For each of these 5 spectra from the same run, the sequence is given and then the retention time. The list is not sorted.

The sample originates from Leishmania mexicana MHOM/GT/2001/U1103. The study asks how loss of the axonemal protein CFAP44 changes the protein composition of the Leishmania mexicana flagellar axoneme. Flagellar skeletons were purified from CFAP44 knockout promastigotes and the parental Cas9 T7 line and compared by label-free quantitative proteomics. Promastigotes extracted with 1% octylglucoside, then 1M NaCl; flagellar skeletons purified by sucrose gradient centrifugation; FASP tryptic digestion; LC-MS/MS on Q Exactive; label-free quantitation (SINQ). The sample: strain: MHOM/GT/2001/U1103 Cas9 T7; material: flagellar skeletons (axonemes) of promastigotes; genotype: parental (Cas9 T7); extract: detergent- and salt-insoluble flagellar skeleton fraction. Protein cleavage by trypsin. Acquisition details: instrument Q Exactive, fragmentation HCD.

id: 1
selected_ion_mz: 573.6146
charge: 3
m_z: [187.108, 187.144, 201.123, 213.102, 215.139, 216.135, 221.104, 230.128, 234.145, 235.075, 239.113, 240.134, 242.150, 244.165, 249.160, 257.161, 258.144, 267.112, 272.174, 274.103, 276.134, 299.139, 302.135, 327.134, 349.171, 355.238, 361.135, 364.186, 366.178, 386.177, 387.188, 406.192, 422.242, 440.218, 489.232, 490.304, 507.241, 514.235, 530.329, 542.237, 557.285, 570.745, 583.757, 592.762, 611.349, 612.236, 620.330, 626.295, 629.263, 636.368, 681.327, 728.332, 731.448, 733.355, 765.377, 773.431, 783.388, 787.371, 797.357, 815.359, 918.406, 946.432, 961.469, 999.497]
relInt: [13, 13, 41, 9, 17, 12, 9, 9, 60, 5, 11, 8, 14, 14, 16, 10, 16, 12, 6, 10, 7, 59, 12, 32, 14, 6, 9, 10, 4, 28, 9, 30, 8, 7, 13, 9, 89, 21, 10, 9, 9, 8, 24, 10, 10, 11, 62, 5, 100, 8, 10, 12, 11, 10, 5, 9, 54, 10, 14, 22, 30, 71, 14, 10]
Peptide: RGGDAGDVSMHTLFQK
Conf.: confident
Peak assignments: y2-H2O (257.16); y2-NH3 (258.14); int DVS (302.14); b4 (386.18); y3 (422.24); b6 (514.24); b11 2+ (542.24); b12-H2O 2+ (583.76); b12 2+ (592.76); b7-NH3 (612.24); b7 (629.26); y5 (636.37); b8 (728.33); y6 (773.43); a9 (787.37); b9-H2O (797.36); b9 (815.36)
Probable co-eluting peptide: SIYYITGDSK (2+, m/z 573.79): b2 (201.12); y2 (234.15); y3 (349.17); b3 (364.19); y4 (406.19); y5 (507.24); y7 (783.39)
Eluted at 38.2 min

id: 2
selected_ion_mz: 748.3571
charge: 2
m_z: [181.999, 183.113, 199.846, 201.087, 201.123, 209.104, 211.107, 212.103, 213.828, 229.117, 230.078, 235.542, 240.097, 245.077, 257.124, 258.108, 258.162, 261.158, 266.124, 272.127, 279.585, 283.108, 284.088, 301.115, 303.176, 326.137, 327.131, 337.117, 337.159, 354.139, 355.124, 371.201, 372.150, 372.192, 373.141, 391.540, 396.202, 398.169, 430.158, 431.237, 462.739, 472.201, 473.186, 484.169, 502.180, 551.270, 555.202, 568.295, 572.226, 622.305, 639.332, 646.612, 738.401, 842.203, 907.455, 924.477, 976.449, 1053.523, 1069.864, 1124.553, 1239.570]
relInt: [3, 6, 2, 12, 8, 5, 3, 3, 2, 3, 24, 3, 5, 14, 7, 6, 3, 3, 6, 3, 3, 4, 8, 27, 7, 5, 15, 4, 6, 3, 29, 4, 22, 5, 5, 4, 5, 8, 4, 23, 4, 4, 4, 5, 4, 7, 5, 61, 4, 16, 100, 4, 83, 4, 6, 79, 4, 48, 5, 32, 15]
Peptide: AANDAEWVAHQQR
Conf.: confident
Peak assignments: int AE (201.09); int AH (209.10); int ND (230.08); b3-NH3 (240.10); b3 (257.12); int HQ (266.12); int AND (301.12); y2 (303.18); int AHQ (337.16); b4-H2O (354.14); b4-NH3 (355.12); b4 (372.15); int NDAE (430.16); y3 (431.24); y7 2+ (462.74); y4-NH3 (551.27); b6-NH3 (555.20); y4 (568.30); b6 (572.23); y5-NH3 (622.31); y5 (639.33); y6 (738.40); y7-NH3 (907.46); y7 (924.48); y8 (1053.52); y9 (1124.55); y10 (1239.57)
Eluted at 24.0 min

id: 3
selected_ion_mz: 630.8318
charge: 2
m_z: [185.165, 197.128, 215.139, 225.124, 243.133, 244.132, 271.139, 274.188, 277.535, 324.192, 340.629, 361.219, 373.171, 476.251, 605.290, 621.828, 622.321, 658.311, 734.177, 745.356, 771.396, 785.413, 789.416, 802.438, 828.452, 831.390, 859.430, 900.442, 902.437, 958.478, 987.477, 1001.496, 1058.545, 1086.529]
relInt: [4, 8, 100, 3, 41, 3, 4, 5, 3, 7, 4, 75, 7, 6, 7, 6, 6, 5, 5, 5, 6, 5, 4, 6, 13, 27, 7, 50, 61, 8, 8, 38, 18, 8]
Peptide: EIVASREDSVR
Conf.: confident
Peak assignments: a2 (215.14); b2-H2O (225.12); b2 (243.13); y2 (274.19); b3-H2O (324.19); y3 (361.22); y4 (476.25); y5 (605.29); p-H2O 2+ (621.83); p-NH3 2+ (622.32); b7 (785.41); y7-NH3 (831.39); b8 (900.44); y8-NH3 (902.44); b9 (987.48); y9-NH3 (1001.50); a10 (1058.55); b10 (1086.53)
Eluted at 18.8 min

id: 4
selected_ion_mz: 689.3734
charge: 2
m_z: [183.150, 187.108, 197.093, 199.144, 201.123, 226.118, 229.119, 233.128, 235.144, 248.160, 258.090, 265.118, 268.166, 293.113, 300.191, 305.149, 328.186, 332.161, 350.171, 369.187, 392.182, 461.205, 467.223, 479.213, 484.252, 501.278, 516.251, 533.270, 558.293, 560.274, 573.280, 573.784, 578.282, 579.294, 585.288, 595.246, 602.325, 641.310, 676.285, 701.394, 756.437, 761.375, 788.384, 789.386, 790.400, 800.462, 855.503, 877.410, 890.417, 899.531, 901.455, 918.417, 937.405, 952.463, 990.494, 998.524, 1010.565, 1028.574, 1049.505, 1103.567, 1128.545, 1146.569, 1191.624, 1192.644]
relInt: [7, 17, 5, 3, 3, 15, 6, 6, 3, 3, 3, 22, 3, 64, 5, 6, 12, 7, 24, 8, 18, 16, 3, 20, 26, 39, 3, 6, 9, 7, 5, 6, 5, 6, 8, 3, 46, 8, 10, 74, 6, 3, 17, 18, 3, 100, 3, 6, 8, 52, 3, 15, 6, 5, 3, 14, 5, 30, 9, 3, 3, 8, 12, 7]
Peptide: SVYEVVVTPQTR
Conf.: confident
Peak assignments: b2 (187.11); int VV (199.14); int VT (201.12); int PQ (226.12); int EV (229.12); int YE-CO (265.12); int YE (293.11); int VVT (300.19); int EVV (328.19); b3-H2O (332.16); b3 (350.17); int VYE (392.18); b4-H2O (461.21); b4 (479.21); y4-NH3 (484.25); y4 (501.28); b5-H2O (560.27); b5 (578.28); y5 (602.33); y6 (701.39); y7 (800.46); y8 (899.53); y9-H2O (1010.57); y9 (1028.57)
Eluted at 42.2 min

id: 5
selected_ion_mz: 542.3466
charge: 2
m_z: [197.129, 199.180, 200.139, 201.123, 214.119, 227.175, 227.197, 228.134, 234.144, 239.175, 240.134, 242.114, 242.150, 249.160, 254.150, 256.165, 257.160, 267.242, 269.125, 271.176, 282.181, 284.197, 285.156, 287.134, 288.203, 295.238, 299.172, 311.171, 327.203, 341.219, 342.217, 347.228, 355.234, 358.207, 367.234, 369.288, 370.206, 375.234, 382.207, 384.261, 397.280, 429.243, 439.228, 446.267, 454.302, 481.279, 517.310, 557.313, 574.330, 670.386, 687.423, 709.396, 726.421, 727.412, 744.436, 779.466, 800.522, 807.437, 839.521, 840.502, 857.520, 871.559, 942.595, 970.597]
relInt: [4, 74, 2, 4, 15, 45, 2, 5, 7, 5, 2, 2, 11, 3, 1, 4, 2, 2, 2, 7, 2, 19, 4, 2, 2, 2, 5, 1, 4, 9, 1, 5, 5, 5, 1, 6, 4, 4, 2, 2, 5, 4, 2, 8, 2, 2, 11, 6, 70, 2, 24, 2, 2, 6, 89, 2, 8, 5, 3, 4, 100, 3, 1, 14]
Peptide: ILLGLGAASLR
Conf.: confident
Peak assignments: a2 (199.18); int SL (201.12); b2 (227.18); int GLG (228.13); int LGA (242.15); y2-NH3 (271.18); int LLG (284.20); int GAAS (287.13); y2 (288.20); int GLGA (299.17); int LGLG (341.22); y3-NH3 (358.21); a4 (369.29); y3 (375.23); b4 (397.28); y4-NH3 (429.24); y4 (446.27); y5 (517.31); y6 (574.33); y7-NH3 (670.39); y8-H2O (726.42); y8-NH3 (727.41); y8 (744.44); y9 (857.52); y10 (970.60)
Eluted at 59.3 min